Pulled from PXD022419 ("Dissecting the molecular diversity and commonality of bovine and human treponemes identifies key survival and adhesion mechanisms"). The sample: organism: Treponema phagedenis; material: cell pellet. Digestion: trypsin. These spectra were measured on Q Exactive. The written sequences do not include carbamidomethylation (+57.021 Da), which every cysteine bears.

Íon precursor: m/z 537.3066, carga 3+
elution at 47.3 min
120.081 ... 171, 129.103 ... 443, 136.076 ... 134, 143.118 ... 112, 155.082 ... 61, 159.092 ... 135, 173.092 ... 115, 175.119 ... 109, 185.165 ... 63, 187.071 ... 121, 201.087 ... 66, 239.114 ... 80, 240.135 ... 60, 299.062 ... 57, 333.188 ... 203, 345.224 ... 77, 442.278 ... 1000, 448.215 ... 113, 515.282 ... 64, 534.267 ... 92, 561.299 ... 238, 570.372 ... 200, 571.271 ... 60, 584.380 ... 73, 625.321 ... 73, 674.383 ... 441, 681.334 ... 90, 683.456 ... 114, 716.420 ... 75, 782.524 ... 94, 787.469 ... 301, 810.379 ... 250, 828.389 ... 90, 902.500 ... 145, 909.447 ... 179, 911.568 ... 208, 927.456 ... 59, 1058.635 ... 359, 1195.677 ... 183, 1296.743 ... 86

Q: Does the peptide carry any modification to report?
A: None.

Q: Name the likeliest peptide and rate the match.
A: EALTHFEVLKPLGR (very high, 99%)

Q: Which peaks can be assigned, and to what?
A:
F immonium 120.081
a2 173.092
y1 175.119
b2 201.087
int. TH 239.114
y3 345.224
y4 442.278
b5-H2O 534.267
y5 570.372
b6-H2O 681.334
y6 683.456
y7 782.524
b7-H2O 810.379
b7 828.389
b8-H2O 909.447
y8 911.568
b8 927.456
y9 1058.635
y11 1296.743

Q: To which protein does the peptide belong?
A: Pseudouridine synthase (FUT82_00090, A0AAF1DB95, Treponema phagedenis), residues 133 to 146 (shared; other genes: 1).

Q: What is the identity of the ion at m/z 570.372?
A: m/z 570.372 is identified as y5, representing the last 5 residues (KPLGR), charge 1+.